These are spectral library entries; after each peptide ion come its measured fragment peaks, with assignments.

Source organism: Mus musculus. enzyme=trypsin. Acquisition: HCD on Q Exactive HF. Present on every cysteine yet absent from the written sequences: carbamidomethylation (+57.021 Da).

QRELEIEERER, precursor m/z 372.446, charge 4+
[101.071,16.7] [a1]
[102.055,89.0] [Imm-E]
[102.062,12.7]
[107.083,8.7]
[110.071,32.5]
[112.087,22.0] [Imm-R-NH3]
[120.081,32.5]
[129.102,38.0]
[130.050,25.7]
[136.076,10.3]
[143.118,14.9]
[156.013,9.9]
[175.118,68.5] [y1]
[183.113,16.3]
[187.144,29.0]
[197.129,41.0]
[199.180,45.9]
[201.122,15.2]
[204.133,10.3]
[211.540,23.1]
[215.138,41.8] [internal EL-CO]
[221.127,18.8]
[225.124,10.1] [internal EL-H2O]
[226.119,8.6]
[227.175,16.7]
[243.133,26.0] [internal EL]
[251.112,10.5]
[268.139,48.8] [b2-NH3]
[285.167,9.4] [b2]
[286.151,11.5] [y2-H2O]
[295.156,27.0] [y4^2+]
[304.161,18.4] [y2]
[359.676,11.7] [y5^2+]
[369.187,37.9]
[396.197,16.1] [b3-H2O]
[397.182,100.0] [b3-NH3]
[414.206,41.2] [b3]
[416.219,25.6] [y6^2+]
[432.243,8.9]
[443.235,13.6] [y3-NH3]
[464.259,12.3]
[471.733,18.3] [y7-H2O^2+]
[480.743,10.1] [y7^2+]
[482.271,18.2]
[510.267,47.9] [b4-NH3]
[527.291,17.8] [b4]
[531.288,29.4]
[557.316,12.1]
[572.277,26.8] [y4-NH3]
[639.309,43.9] [b5-NH3]
[657.315,11.5]
[658.310,12.8]
[662.308,11.6]
[675.331,13.7]
[701.321,41.0] [y5-NH3]
[740.375,9.2]
Posterior probability: 99%

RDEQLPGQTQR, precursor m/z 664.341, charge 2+
[110.072,89.3]
[113.060,20.3]
[129.055,66.7]
[129.102,30.5]
[131.070,93.7]
[133.043,18.4]
[149.081,97.2]
[159.113,21.4]
[161.092,29.8]
[167.091,19.5]
[175.119,75.7] [y1]
[178.052,12.5]
[187.096,14.1]
[189.086,18.7]
[203.091,15.5]
[205.107,39.0]
[223.117,52.0]
[241.128,23.6]
[262.150,29.9]
[272.134,24.0] [b2]
[279.144,19.4]
[297.153,29.6]
[303.213,42.2]
[308.135,30.6]
[315.166,21.2]
[336.130,42.6]
[389.202,16.4]
[401.177,20.0] [b3]
[447.231,60.1]
[451.157,50.0]
[463.234,20.6]
[516.150,14.6]
[537.275,23.0]
[557.250,22.3]
[562.258,49.4]
[580.197,33.2]
[590.186,36.4]
[614.322,12.0] [a5]
[615.846,49.4]
[642.321,50.4] [b5]
[646.321,14.5]
[647.273,19.2]
[651.234,27.2]
[655.328,12.6] [prec-H2O^2+]
[655.826,78.7] [prec-NH3^2+]
[656.281,100.0]
[661.329,38.9]
[669.334,16.4] [y6-NH3]
[681.328,14.6]
[686.357,34.3] [y6]
[716.430,20.0]
[732.363,67.8]
[861.404,55.0]
[865.324,13.1]
[869.355,36.3]
[927.502,17.1] [y8]
[928.483,30.0]
[976.433,84.4]
[980.460,16.2]
[1053.499,14.7]
[1056.543,19.3] [y9]
[1140.487,16.8]
[1153.564,19.6] [b10]
[1171.562,13.0] [y10]
Posterior probability: 99%